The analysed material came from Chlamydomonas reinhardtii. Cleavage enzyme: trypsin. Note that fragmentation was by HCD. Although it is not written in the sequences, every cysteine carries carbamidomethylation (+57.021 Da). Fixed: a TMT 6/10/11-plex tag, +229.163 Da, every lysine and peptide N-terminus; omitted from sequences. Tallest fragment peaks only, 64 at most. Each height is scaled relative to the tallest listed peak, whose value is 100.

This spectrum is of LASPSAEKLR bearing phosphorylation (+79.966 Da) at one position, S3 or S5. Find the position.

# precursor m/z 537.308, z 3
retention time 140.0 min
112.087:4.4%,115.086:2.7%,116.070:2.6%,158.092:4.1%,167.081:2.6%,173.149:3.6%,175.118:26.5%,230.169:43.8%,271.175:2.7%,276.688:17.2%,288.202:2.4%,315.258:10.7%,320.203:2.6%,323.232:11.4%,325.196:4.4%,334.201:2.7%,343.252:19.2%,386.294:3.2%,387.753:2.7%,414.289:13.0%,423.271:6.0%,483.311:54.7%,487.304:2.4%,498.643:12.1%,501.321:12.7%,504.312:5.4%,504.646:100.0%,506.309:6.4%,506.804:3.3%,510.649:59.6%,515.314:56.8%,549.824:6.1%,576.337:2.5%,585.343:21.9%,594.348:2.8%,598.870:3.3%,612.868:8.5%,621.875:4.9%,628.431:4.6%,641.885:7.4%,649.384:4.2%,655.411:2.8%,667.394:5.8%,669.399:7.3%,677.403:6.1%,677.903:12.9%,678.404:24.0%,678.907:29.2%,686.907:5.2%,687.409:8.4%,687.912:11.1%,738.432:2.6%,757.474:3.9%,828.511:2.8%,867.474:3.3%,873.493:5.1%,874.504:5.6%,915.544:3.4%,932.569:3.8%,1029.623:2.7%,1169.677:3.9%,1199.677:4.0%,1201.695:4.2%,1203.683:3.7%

A modification at S3 accounts for y7++ at 515.314, y6 at 932.569 and y7 at 1029.623, whereas one at S5 does not. The modification resides on S3; written in full, LAS[+79.9663]PSAEKLR.

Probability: 99%
Peak annotations: 112.087 = immonium R-NH3, 158.092 = y1-NH3, 175.118 = y1, 230.169 = intact tag, 271.175 = y2-NH3, 288.202 = y2, 315.258 = a1, 323.232 = y3++, 343.252 = b1, 386.294 = a2, 387.753 = y4++, 414.289 = b2, 423.271 = y5++, 483.311 = b3-H3PO4, 487.304 = internal EK, 504.646 = prec-H3PO4+++, 506.309 = y7-H2O++, 506.804 = y7-NH3++, 515.314 = y7++, 549.824 = y8-H3PO4++, 585.343 = y9-H3PO4++, 612.868 = b8-H3PO4++, 628.431 = y3-NH3, 667.394 = b5-H3PO4, 738.432 = b6-H3PO4, 757.474 = y4-NH3, 828.511 = y5-NH3, 867.474 = b7-H3PO4, 915.544 = y6-NH3, 932.569 = y6, 1029.623 = y7, 1169.677 = y9-H3PO4